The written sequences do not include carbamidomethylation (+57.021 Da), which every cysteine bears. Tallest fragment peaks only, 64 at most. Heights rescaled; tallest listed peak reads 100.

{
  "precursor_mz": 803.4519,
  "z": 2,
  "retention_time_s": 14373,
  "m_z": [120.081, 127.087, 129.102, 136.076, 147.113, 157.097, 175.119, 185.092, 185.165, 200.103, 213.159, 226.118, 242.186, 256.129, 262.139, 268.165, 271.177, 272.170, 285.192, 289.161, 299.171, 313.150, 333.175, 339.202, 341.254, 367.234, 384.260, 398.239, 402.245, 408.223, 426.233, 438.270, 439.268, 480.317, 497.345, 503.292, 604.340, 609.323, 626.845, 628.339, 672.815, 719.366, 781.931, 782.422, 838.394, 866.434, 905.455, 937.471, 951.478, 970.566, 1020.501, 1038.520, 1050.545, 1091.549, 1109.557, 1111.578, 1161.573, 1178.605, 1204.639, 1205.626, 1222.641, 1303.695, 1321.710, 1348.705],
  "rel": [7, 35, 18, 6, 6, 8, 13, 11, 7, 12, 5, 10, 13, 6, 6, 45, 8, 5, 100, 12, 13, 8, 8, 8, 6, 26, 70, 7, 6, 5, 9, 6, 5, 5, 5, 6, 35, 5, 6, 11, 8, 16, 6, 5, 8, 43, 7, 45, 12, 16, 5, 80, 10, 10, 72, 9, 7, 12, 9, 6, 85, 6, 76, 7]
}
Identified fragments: 175.119 is y1 | 289.161 is y3 | 402.245 is y4 | 503.292 is y5 | 604.340 is y6 | 719.366 is y7 | 866.434 is y8 | 937.471 is y9 | 1038.520 is y10 | 1109.557 is y11 | 1222.641 is y12 | 1321.710 is y13 | 157.097 is b1 | 285.192 is b2 | 384.260 is b3 | 497.345 is b4 | 1020.501 is y10-18 | 1091.549 is y11-18 | 1303.695 is y13-18 | 268.165 is b2-17 | 367.234 is b3-17 | 480.317 is b4-17 | 129.102 is a1 | 185.165 is VL-28 internal | 213.159 is VL internal | 341.254 is KVL internal | 120.081 is immonium F
ID: (carb)-LKVLATAFDTTLGGR
Estimated probability: 99%
Runners-up: none close
Precursor mass error: +0.4 ppm
Share of listed intensity explained: 71%
Backbone bonds with an ion: 13 of 14
From protein: Heat shock 70 kDa protein 4 (HSPA4, P34932)
Stretches of unproven order: none

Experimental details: The biological material was derived from Homo sapiens. Experimental condition: strain: LoVo. The protease here was trypsin. Peptide fragmentation: HCD.